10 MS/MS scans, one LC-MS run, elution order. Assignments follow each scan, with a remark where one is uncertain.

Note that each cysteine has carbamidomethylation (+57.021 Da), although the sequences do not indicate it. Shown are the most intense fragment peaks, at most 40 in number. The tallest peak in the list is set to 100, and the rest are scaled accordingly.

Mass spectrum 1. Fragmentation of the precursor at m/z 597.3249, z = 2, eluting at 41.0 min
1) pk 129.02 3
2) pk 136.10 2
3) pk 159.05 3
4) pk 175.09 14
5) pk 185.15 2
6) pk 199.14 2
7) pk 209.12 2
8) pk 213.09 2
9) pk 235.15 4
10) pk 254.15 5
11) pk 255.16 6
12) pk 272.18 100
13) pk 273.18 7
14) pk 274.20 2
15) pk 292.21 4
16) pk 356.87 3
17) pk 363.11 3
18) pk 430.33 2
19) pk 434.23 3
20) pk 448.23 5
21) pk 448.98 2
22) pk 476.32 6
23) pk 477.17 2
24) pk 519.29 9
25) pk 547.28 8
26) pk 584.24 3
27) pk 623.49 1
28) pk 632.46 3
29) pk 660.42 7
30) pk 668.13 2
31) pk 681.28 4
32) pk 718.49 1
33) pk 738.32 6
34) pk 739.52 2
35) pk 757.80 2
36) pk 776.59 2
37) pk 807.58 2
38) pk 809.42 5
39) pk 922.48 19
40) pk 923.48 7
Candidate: IAGPHALFDPR
Match confidence: almost certain, 99%
Matched intensity: 73%
Organism: Mycolicibacterium smegmatis
Annotation: 175.09 (y1), 185.15 (b2), 254.15 (y2-H2O), 255.16 (y2-NH3), 272.18 (y2), 448.23 (a5), 476.32 (b5), 477.17 (b5+i), 519.29 (a6), 547.28 (b6), 632.46 (a7), 660.42 (b7), 807.58 (b8), 922.48 (b9), 923.48 (b9+i)

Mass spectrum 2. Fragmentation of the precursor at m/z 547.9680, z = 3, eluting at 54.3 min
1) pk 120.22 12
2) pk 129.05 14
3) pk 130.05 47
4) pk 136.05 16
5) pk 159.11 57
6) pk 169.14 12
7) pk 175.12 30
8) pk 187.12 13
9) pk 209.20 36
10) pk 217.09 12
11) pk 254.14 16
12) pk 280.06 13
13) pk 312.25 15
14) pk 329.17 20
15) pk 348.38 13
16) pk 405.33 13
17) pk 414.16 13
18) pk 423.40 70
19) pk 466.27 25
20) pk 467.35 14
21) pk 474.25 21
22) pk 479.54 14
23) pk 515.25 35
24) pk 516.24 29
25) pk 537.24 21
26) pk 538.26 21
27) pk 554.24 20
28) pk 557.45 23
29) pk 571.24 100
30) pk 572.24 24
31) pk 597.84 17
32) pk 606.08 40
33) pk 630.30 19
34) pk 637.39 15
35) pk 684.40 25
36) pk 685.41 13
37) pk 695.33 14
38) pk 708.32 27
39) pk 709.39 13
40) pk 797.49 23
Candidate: AHATLVDHLIPPMAR
Match confidence: almost certain, 99%
Matched intensity: 45%
Organism: Mycolicibacterium smegmatis
Annotation: 175.12 (y1), 209.20 (b2), 280.06 (b3), 423.40 (b8^2), 466.27 (a5 or b13^3), 474.25 (y4), 554.24 (y5-NH3), 571.24 (y5), 572.24 (y5+i), 684.40 (y6), 685.41 (y6+i), 708.32 (b7), 709.39 (b7+i), 797.49 (y7)

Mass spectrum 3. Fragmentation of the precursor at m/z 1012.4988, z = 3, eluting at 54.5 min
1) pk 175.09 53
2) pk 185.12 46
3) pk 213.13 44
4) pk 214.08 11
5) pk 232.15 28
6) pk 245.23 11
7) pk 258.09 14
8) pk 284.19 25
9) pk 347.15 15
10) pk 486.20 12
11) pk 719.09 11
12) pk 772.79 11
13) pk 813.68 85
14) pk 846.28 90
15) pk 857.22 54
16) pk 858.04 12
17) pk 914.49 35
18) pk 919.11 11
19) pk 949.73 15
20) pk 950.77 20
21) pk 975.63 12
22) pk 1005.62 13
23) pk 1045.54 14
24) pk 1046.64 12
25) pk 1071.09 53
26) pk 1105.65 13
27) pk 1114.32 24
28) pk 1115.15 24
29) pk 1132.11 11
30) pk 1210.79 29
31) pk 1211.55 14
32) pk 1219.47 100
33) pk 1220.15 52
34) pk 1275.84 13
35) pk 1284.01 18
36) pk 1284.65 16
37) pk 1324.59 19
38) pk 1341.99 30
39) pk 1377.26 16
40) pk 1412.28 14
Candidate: VLAADEPLSLQAHPSAAQAQEGFEREDR
Match confidence: highly likely, 90%
Matched intensity: 42%
Organism: Mycolicibacterium smegmatis
Annotation: 175.09 (y1), 185.12 (a2), 213.13 (b2), 284.19 (b3), 846.28 (y15^2), 914.49 (y16^2), 949.73 (y17^2), 1114.32 (y20^2), 1219.47 (y22^2), 1284.01 (y23^2), 1412.28 (y26^2)

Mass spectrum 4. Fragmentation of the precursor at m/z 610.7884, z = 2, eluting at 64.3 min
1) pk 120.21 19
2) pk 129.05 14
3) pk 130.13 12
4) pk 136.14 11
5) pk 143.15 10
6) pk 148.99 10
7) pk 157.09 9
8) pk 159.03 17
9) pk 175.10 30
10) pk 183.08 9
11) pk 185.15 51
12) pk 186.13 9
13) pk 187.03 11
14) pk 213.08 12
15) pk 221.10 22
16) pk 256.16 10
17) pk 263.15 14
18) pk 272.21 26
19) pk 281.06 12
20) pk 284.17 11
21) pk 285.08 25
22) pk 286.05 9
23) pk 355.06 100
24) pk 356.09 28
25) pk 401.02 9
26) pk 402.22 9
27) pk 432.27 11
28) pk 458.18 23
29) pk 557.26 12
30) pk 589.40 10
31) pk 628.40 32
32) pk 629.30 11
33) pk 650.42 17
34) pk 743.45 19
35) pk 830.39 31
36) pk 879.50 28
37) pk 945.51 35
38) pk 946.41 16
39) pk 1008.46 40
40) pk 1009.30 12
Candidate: AGFDSDAVWPR
Match confidence: almost certain, 99%
Matched intensity: 37%
Organism: Mycolicibacterium smegmatis
Annotation: 120.21 (Imm-F), 129.05 (b2), 157.09 (y1-H2O), 159.03 (Imm-W), 175.10 (y1), 272.21 (y2), 458.18 (y3), 557.26 (y4), 628.40 (y5), 629.30 (y5+i), 743.45 (y6), 830.39 (y7), 945.51 (y8), 946.41 (y8+i)

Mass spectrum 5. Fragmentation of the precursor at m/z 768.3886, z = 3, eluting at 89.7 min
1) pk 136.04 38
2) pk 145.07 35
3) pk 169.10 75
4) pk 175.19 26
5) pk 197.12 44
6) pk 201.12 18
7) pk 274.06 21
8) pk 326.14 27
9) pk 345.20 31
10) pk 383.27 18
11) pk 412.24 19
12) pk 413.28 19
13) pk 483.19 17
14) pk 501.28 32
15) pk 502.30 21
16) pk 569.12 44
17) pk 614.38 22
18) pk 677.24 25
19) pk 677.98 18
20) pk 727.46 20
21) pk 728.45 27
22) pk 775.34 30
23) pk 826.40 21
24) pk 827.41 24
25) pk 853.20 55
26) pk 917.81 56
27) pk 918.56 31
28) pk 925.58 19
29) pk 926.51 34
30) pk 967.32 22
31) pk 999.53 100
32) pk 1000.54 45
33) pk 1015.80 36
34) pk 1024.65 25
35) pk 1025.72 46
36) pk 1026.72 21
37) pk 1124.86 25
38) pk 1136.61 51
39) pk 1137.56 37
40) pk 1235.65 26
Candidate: SGEPVEGVAELVHPDDLVDAVR
Match confidence: almost certain, 99%
Matched intensity: 50%
Organism: Mycolicibacterium smegmatis
Annotation: 145.07 (b2), 175.19 (y1), 274.06 (b3 or y2), 345.20 (y3), 569.12 (y16^3 or y10^2), 727.46 (a8), 775.34 (y14^2), 826.40 (b9), 853.20 (y16^2), 917.81 (y17^2), 967.32 (y18^2), 999.53 (y9), 1000.54 (y9+i), 1015.80 (y19^2 or b20^2), 1136.61 (y10), 1137.56 (y10+i), 1235.65 (y11)

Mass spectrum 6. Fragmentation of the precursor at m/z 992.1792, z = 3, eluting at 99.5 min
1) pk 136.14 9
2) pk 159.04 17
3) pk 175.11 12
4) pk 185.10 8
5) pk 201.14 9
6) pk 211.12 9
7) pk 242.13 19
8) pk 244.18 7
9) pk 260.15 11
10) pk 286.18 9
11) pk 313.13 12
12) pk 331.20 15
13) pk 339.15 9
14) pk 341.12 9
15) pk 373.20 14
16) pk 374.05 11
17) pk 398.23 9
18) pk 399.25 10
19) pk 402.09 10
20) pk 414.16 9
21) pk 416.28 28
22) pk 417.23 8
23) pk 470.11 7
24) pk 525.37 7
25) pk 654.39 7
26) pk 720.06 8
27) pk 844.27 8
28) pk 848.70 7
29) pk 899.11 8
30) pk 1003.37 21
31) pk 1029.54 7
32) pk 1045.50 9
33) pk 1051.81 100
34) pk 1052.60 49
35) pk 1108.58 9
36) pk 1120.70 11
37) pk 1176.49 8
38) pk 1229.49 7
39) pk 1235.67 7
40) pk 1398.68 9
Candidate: TGTVCGIALPPGLGEASKFDEPLFTPATK
Match confidence: highly likely, 90%
Matched intensity: 49%
Organism: Mycolicibacterium smegmatis
Annotation: 159.04 (b2), 242.13 (b3-H2O), 260.15 (b3), 331.20 (a4), 341.12 (b4-H2O), 398.23 (y4-H2O), 399.25 (y4-NH3), 416.28 (y4), 417.23 (y4+i), 1003.37 (y9 or y19^2), 1051.81 (y20^2), 1108.58 (y21^2), 1229.49 (b24^2)

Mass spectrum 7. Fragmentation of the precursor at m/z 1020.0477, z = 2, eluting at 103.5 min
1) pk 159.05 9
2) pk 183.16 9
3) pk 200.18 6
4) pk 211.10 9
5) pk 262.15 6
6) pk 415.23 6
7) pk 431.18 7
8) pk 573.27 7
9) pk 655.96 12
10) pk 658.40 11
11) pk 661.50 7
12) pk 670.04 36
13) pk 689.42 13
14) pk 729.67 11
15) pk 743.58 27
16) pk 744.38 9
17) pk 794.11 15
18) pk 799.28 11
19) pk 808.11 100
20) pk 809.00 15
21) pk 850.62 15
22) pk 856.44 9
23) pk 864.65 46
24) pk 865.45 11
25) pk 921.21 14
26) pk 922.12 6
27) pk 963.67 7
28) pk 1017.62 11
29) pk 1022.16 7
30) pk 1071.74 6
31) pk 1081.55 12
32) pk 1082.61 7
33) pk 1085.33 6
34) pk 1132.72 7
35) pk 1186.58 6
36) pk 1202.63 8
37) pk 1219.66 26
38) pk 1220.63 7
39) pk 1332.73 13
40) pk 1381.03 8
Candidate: LPFGEVTLTPHMLDLLDK
Match confidence: highly likely, 90%
Matched intensity: 10%
Organism: Mycolicibacterium smegmatis
Annotation: 183.16 (a2), 211.10 (b2), 262.15 (y2), 415.23 (b4), 963.67 (y17^2), 1081.55 (y9), 1082.61 (y9+i)

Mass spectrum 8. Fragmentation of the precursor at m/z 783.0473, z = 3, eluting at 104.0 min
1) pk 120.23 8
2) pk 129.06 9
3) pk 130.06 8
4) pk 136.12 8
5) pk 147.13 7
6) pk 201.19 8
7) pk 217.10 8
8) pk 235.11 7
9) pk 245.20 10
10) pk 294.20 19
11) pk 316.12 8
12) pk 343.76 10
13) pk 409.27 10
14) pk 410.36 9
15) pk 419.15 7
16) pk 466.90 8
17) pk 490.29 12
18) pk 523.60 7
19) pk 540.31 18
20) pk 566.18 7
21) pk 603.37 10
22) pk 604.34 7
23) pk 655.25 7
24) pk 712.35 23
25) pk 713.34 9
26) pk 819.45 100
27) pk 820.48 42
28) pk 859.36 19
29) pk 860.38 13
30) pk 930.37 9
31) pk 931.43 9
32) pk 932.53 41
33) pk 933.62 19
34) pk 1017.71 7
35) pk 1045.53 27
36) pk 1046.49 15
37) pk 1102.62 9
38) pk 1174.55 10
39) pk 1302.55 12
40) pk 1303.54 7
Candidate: RYVALTDILGAEDAFGDMDFK
Match confidence: almost certain, 99%
Matched intensity: 81%
Organism: Mycolicibacterium smegmatis
Annotation: 120.23 (Imm-F), 129.06 (a1 or y1-H2O), 136.12 (Imm-Y), 147.13 (y1), 294.20 (y2), 409.27 (y3), 419.15 (b3), 466.90 (b8^2), 490.29 (b4), 540.31 (y4), 603.37 (b5), 655.25 (y5), 712.35 (y6), 713.34 (y6+i), 819.45 (b7), 820.48 (b7+i), 859.36 (y7), 860.38 (y7+i), 930.37 (y8), 932.53 (b8), 933.62 (b8+i), 1017.71 (a9), 1045.53 (y9 or b9), 1102.62 (b10), 1174.55 (y10), 1302.55 (y12), 1303.54 (y12+i)

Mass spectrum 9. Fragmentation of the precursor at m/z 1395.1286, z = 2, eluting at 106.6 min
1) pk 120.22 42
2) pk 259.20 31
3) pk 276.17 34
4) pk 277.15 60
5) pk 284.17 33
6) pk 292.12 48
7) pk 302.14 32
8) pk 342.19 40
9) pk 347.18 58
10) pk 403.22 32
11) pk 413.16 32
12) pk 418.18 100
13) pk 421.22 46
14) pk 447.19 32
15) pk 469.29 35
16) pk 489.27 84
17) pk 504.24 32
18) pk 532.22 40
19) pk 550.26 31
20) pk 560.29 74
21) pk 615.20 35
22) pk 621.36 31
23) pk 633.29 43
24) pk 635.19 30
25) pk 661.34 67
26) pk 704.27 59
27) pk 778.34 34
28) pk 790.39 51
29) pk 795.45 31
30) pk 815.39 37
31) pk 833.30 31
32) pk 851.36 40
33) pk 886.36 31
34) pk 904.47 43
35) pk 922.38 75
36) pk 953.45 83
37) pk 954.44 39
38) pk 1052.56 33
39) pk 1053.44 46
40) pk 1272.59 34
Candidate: SGFEETAEAMYLTSGYVYETAAAAEK
Match confidence: almost certain, 99%
Matched intensity: 66%
Organism: Mycolicibacterium smegmatis
Annotation: 120.22 (Imm-F), 276.17 (y2), 292.12 (b3), 347.18 (y3), 403.22 (b4-H2O), 418.18 (y4), 421.22 (b4), 489.27 (y5), 532.22 (b5-H2O), 550.26 (b5), 560.29 (y6), 633.29 (b6-H2O), 661.34 (y7), 704.27 (b7-H2O), 790.39 (y8), 833.30 (b8-H2O), 851.36 (b8), 922.38 (b9), 953.45 (y9), 954.44 (y9+i), 1052.56 (y10), 1053.44 (b10), 1272.59 (y12)

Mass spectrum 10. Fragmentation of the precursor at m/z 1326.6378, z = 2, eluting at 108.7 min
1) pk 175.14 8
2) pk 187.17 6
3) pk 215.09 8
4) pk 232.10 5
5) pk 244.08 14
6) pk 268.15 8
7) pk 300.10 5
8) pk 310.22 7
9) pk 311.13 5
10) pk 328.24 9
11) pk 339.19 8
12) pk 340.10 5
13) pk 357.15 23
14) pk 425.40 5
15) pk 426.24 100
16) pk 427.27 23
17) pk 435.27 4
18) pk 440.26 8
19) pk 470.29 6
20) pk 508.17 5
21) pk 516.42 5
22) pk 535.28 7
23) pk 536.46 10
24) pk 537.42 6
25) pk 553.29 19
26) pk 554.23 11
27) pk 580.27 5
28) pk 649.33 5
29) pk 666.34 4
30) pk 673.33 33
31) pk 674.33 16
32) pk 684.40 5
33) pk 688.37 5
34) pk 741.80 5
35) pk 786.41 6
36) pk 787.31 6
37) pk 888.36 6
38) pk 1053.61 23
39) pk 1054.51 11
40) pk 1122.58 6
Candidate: ENLLTIMGPSDM[Oxidation]FGELSIFDPGPR
Match confidence: more likely than not, 65%
Runners-up: ENLLTIM[Oxidation]GPSDMFGELSIFDPGPR [less likely, 20%]
Organism: Mycolicibacterium smegmatis
Annotation (top candidate): 175.14 (y1), 244.08 (b2), 339.19 (b3-H2O), 357.15 (b3), 426.24 (y4), 427.27 (y4+i), 470.29 (b4), 553.29 (b5-H2O), 666.34 (b6-H2O), 684.40 (b6), 688.37 (y6), 888.36 (y8)

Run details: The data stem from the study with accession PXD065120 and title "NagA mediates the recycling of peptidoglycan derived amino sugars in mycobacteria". The sample comes from Mycolicibacterium smegmatis. Conditions of this sample: material: whole cells; medium: Middlebrook 7H9; time: mid-exponential phase (OD600 0.8); genotype: nagA deletion mutant. The protease used was trypsin. Tandem mass spectra were obtained on Orbitrap Fusion. Fragment m/z values are accurate only to about 0.5.